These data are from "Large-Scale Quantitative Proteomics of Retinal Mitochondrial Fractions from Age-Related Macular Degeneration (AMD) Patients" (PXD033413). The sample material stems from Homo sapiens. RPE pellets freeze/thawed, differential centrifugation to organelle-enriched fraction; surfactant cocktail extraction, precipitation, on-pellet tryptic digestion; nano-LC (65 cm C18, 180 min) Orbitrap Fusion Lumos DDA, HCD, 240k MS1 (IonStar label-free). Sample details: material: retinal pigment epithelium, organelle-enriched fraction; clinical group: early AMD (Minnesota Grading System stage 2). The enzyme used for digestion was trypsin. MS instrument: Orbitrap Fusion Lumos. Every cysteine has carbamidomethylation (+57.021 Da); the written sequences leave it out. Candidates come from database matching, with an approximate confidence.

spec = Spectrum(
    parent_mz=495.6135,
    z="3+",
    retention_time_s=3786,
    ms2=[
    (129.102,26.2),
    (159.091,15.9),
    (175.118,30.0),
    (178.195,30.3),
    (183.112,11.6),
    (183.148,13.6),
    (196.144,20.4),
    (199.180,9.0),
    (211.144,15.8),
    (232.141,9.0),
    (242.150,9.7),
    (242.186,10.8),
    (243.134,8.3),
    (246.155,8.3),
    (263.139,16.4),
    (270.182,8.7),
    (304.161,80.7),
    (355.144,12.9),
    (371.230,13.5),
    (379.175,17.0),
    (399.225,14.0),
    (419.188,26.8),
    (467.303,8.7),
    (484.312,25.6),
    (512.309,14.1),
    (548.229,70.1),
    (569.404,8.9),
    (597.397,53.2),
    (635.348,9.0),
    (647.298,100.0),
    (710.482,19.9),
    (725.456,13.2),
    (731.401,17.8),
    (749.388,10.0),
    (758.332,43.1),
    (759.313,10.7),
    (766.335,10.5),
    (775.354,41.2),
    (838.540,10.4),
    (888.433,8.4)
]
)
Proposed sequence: LKEILLQVEDER (99%)
PTMs: none; Formula: C65H113N17O22; Monoisotopic mass: 1483.8246 Da; Mass error: -4.0 ppm; Intensity explained: 65%; Cleavages seen: 10 of 11; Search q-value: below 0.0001; Protein: Myosin-11 (MYH11, P35749); Location: 1851-1862; Species: Homo sapiens; Order not fixed by the main ion series: L1-K2
Peaks accounted for: 647.298 = y(5), 304.161 = y(2), 548.229 = y(4), 597.397 = b(5), 758.332 = y(6)-NH3, 775.354 = y(6), 175.118 = y(1), 419.188 = y(3), 484.312 = b(4), 710.482 = b(6), 379.175 = y(6)-H2O²⁺, 371.230 = b(3), 242.186 = b(2), 838.540 = b(7), 242.150 = internal-LQ, 569.404 = a(5), 888.433 = y(7), 243.134 = internal-EI